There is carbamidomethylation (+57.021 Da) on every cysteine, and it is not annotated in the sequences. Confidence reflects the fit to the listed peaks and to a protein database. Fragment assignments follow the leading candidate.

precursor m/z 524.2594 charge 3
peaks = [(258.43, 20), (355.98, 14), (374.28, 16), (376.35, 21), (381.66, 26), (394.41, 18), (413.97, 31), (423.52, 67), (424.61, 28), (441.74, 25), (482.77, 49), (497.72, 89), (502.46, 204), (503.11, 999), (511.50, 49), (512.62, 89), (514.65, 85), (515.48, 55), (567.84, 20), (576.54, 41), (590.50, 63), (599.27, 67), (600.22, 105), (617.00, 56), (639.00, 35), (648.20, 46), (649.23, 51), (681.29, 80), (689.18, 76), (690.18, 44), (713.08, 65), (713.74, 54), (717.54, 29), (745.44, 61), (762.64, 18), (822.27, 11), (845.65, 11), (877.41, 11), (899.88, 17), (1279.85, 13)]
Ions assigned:
503.11: y4
745.44: y6 +NQ
441.74: y7²⁺ +H
423.52: y10³⁺ +E(me)EL
689.18: b5
413.97: b6²⁺ +H
599.27: b9²⁺ +NQE
713.08: b11²⁺ +VQ
690.18: b5 isotope
Match: RM(ox)E(me)ELHNQEVQK [0.40]; RM(ox)EE(me)LHNQEVQK [0.40]; R(me)M(ox)EELHNQEVQK [0.05]
Too few site-determining ions to place the modification firmly.
Protein match: Non-POU domain-containing octamer-binding protein (NONO, Q15233)
Location: 325-336
Species: Homo sapiens

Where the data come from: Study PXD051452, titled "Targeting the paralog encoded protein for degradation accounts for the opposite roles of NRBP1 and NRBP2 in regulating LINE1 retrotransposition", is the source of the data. The sample was taken from Homo sapiens. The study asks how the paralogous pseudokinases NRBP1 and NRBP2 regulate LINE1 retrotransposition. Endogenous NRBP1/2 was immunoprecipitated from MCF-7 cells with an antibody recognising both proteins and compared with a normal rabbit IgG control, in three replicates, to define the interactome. Recorded for this sample: strain: MCF-7; material: cells; extract: immunoprecipitate, in-gel trypsin digest. Protein cleavage by trypsin. Low-resolution MS/MS; allow 0.5 m/z on fragment masses.